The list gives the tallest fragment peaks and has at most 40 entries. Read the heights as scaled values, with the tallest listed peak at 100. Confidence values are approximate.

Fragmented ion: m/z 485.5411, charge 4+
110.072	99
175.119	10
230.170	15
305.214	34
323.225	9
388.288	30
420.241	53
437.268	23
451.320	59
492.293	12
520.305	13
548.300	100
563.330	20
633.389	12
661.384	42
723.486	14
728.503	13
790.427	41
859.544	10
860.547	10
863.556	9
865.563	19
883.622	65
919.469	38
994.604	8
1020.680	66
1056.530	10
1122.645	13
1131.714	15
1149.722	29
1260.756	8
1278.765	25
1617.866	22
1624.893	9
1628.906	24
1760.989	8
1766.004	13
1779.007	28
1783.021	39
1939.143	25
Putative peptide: [TMTpro]-DQLEEHK[TMTpro]K[TMTpro]
Probability: 0.99
PTMs: a TMTpro tag on the N-terminus, a TMTpro tag on K7 and a TMTpro tag on K8; Formula: C67[13C]21H146N16[15N]6O25; Protein match: Exocyst complex component 5 (EXOC5, A0A9F5IA23); Position in protein: 257-264; Measured neutral mass: 1938.135 Da; Residues the ladder does not order: none
Fragment ions: 110.072 [imm(H)] | 305.214 [cleaved tag] | 420.241 [b1] | 451.320 [y1] | 520.305 [a2] | 548.300 [b2] | 633.389 [a3] | 661.384 [b3] | 790.427 [b4] | 883.622 [y2] | 919.469 [b5] | 1020.680 [y3] | 1056.530 [b6] | 1131.714 [y4-H2O] | 1149.722 [y4] | 1260.756 [y5-H2O] | 1278.765 [y5] | 1939.143 [p]

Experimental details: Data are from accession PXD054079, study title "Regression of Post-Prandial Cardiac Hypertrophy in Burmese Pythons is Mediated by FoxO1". This sample is of Python bivittatus origin. The proteins underwent trypsin digestion. Run on Q Exactive HF-X. Multiply charged fragments may be listed at their singly charged m/z, since the data were charge-deconvoluted.